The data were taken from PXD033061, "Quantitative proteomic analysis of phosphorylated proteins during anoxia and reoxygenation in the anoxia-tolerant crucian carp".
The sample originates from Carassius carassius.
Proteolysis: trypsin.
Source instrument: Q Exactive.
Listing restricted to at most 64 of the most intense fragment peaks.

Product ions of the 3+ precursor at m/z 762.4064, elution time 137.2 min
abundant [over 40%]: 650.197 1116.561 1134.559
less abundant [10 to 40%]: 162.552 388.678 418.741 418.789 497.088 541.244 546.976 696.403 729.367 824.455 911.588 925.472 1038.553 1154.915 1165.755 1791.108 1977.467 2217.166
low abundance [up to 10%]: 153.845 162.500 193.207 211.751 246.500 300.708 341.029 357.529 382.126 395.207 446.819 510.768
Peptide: EYHVHQLLNILNDVLAEHK - 0.90
Molecular formula: C103H161N29O30
Explained intensity: 47%
Backbone bonds with an ion: 5 of 18
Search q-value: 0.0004
Precursor neutral mass: 2284.197 Da
Order not shown by the fragments: E1-L8, N12-D13, V14-K19
Interpreted peaks:
388.678 → b6-H2O++
395.207 → y3-H2O
510.768 → b8++
696.403 → y6
729.367 → b12-NH3++
925.472 → y8
1038.553 → y9
1116.561 → b9-H2O
1134.559 → b9